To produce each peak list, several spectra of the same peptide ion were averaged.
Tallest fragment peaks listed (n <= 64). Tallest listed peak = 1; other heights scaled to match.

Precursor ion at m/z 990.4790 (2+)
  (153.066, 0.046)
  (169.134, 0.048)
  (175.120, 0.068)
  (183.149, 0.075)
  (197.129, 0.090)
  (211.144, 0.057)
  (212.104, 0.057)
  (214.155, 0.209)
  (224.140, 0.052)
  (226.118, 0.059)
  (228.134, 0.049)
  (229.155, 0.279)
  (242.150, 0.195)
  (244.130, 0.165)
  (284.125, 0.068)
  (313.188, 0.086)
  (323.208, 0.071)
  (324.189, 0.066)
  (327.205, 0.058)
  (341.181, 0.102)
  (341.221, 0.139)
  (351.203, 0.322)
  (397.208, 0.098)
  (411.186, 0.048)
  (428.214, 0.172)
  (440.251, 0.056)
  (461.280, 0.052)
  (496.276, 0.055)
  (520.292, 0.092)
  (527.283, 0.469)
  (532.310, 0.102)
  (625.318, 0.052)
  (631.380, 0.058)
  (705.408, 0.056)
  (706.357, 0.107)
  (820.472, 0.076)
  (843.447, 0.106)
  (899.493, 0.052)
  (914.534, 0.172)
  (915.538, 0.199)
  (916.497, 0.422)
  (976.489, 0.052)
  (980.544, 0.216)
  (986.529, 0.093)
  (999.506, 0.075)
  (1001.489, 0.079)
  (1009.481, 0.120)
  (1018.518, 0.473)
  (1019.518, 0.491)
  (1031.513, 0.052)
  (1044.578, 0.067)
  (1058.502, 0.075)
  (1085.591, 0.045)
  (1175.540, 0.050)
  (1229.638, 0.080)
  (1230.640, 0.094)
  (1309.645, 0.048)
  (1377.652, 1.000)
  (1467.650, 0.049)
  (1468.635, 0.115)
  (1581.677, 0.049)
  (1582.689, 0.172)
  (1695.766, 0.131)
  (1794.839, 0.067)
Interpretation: QIVLNC[Phospho]GEEPSVVANTVK
Probability: 0.90
Molecular formula: C81H139N22O31PS
Theoretical neutral mass: 1978.9435 Da
Share of listed intensity explained: 21%
Bond coverage: 7 of 17
Protein match: Chaperonin GroEL (groEL, P0A6F5)
Residues: 453-470
Peaks accounted for:
214.155  a2
224.140  b2-18
229.155  y2-17
242.150  b2
323.208  b3-18
324.189  b3-17
341.221  b3
461.280  y4
532.310  y5
631.380  y6
914.534  y9
915.538  y9 iso1
1229.638  y12
1230.640  y12 iso1

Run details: Species sampled: Escherichia coli. Peptide fragmentation: HCD.